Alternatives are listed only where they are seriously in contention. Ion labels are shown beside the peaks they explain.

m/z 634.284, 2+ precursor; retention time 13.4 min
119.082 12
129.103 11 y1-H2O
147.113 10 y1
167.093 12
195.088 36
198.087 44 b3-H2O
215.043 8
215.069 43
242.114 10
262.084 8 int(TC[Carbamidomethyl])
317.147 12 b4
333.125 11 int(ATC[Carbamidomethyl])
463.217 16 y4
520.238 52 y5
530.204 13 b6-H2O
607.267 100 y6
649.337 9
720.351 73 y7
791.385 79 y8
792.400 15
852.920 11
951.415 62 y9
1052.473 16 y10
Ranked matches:
* GSATC[Carbamidomethyl]ALSGSNDK - 0.99
Monoisotopic mass: 1266.5510 Da
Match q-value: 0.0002
Residues the ladder does not order: G1-A3, S10-D12

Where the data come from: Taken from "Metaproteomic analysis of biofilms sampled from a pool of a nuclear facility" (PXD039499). Biofilms were scraped from the walls of a nuclear facility storage pool at four locations. Each sample was analysed once by metaproteomics to identify taxa and compare the functions of the two main genera. Sample conditions: organism: biofilm bacterial community (Sphingomonas, Caulobacter, Acidovorax); material: biofilm scraped from pool wall; setting: storage pool for radioactive materials in a nuclear facility. Cleaved with trypsin. Acquisition instrument: Q Exactive HF.